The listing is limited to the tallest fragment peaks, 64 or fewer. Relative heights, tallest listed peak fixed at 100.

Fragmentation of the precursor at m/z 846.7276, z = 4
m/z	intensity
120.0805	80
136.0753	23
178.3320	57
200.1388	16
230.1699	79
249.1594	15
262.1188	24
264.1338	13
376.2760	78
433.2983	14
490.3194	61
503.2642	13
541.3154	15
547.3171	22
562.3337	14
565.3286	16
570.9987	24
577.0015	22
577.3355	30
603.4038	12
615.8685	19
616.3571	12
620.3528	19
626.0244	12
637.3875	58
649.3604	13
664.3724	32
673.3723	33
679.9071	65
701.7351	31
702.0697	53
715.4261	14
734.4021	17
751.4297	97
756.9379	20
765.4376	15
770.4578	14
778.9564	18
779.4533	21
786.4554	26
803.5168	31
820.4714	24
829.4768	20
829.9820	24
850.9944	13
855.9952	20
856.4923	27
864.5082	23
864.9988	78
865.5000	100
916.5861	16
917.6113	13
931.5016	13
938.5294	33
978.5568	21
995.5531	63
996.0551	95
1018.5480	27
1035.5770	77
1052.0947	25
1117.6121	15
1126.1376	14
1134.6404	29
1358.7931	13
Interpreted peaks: 376.2760 is y1, 490.3194 is y2, 637.3875 is y3, 751.4297 is y4, 864.5082 is y5, 978.5568 is y6, 1035.5770 is y7, 1134.6404 is y8, 1358.7931 is b8, 679.9071 is b8^2+, 778.9564 is b10^2+, 829.4768 is b11^2+, 864.9988 is b12^2+, 577.0015 is b12^3+, 938.5294 is b13^2+, 626.0244 is b13^3+, 995.5531 is b14^2+, 1052.0947 is b15^2+, 701.7351 is b15^3+, 734.4021 is y4-NH3, 1018.5480 is y7-NH3, 1117.6121 is y8-NH3, 820.4714 is b11-H2O^2+, 855.9952 is b12-H2O^2+, 856.4923 is b12-NH3^2+, 262.1188 is int. FN, 120.0805 is Imm-F, 230.1699 is tag ion, 577.3355 is b12^3+ iso1, 702.0697 is b15^3+ iso1, 779.4533 is b10^2+ iso1, 829.9820 is b11^2+ iso1, 865.5000 is b12^2+ iso1, 996.0551 is b14^2+ iso1
Rank 1: [TMT6plex]-KQK[TMT6plex]VEGTEPTTAFNLFVGNLNFNK[TMT6plex] - low, 60%; K[TMT6plex]QK[TMT6plex]VEGTEPTTAFNLFVGNLNFNK[TMT6plex] - low, 40%
Localization is not certain.
Protein match: Nucleolin (NCL, P19338)
Taxon: Homo sapiens
Neutral mass: 3382.881 Da

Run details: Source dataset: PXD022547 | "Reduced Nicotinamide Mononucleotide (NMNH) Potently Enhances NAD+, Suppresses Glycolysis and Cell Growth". The origin of the sample is Homo sapiens. Proteolytic enzyme: trypsin. Spectra from Orbitrap Fusion Lumos, fragmentation method HCD.